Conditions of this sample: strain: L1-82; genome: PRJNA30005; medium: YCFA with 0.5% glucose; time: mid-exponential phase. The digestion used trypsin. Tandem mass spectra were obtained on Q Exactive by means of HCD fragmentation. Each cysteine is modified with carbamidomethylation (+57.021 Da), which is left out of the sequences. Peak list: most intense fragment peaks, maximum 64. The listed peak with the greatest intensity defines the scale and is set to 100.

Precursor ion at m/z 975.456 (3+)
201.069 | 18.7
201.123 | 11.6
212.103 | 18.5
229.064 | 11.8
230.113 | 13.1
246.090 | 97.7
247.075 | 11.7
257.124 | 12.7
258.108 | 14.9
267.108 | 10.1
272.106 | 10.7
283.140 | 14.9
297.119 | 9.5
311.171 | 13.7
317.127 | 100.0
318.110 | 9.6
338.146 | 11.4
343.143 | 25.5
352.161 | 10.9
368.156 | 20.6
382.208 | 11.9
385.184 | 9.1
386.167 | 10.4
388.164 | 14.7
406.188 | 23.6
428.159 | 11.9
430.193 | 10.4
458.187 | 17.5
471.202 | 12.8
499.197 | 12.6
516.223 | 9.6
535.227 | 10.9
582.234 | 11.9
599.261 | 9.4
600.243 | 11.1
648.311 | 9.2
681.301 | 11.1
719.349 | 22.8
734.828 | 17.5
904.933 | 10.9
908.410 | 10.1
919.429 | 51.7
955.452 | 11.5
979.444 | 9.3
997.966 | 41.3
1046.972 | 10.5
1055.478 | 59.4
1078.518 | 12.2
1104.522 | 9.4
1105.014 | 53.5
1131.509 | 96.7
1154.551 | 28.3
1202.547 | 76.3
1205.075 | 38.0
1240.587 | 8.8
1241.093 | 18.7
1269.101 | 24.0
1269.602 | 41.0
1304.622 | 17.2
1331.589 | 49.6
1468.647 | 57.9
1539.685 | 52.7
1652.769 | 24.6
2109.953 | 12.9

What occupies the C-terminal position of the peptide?
Arginine, written R.

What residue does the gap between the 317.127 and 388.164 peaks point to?
The gap is 71.037, which matches alanine (A), residue mass 71.037.

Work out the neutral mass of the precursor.
By the relation M = (m/z − 1.00728) × 3, M is 2923.346 Da.

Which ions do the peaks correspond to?
406.188,y3 +ACR
535.227,y4 +E
648.311,y5 +L
719.349,y6 +A
919.429,y8 +AE
1131.509,y10 +PD
1202.547,y11 +A
1331.589,y12 +E
1468.647,y13 +H
734.828,y13++
1539.685,y14 +A
1652.769,y15 +I
904.933,y17++ +GV
997.966,y19++ +GE
2109.953,y20 +N(+0.98)
1055.478,y20++
1105.014,y21++ +V
1154.551,y22++ +V
1205.075,y23++ +T
1240.587,y24++ +A
1269.101,y25++ +G
1304.622,y26++ +A
246.090,b2 +MN
317.127,b3 +A
388.164,b4 +A
516.223,b6 +GA
1046.972,y20-NH3++
229.064,b2-NH3
428.159,b5-NH3
499.197,b6-NH3
599.261,b7-H2O
600.243,b7-NH3
201.123,int(TV)
212.103,int(GAT-H2O)
230.113,int(GAT)
257.124,int(NAA)
267.108,int(HE)
338.146,int(AHE)
1241.093,y24++ M+1
1269.602,y25++ M+1

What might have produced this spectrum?
MNAAGATVVN(+0.98)GEGVIAHEAPDAEALEACR, 0.99

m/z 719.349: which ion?
m/z: 719.349 | Ion: y6 | Description: the last 6 residues (ALEACR), charge 1+

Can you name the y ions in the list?
y3, y4, y5, y6, y8, y10, y11, y12, y13, y14, y15, y17, y19, y20, y21, y22, y23, y24, y25 and y26.

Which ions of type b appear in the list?
b2, b3, b4 and b6.